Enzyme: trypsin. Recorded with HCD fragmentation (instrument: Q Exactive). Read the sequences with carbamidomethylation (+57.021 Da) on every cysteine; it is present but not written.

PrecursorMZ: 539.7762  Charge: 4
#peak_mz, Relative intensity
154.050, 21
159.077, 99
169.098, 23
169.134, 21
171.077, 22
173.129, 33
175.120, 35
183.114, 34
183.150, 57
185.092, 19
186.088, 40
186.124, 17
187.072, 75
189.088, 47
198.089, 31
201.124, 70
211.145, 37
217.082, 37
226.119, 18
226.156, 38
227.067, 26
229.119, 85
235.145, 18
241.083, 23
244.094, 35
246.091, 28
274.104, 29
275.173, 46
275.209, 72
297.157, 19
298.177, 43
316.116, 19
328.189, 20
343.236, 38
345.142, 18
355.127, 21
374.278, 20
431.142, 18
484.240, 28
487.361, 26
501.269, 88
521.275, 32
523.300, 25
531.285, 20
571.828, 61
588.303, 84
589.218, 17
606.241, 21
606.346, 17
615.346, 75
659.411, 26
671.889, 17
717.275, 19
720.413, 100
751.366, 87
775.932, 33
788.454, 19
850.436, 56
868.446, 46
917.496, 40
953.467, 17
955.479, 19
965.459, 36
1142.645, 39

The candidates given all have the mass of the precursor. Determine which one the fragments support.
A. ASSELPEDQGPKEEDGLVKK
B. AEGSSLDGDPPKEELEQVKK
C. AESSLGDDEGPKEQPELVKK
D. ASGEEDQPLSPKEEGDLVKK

Choice D, ASGEEDQPLSPKEEGDLVKK. Totals of matched b and y ions: 10 for A, 3 for B, 3 for C and 16 for D.

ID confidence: confident
Fragment assignments: b2 = 159.077; b3-H2O = 198.089; internal-SGE = 274.104; y2 = 275.209; internal-PLS = 298.177; internal-GEE = 316.116; internal-DLV = 328.189; b4 = 345.142; y3 = 374.278; internal-GEED = 431.142; internal-PKEE = 484.240; y4 = 487.361; y9²⁺ = 523.300; y10²⁺ = 571.828; b6 = 589.218; y11²⁺ = 615.346; y6 = 659.411; y12²⁺ = 671.889; b7 = 717.275; y13²⁺ = 720.413; y14-NH3²⁺ = 775.932; y7 = 788.454; y8 = 917.496; y10 = 1142.645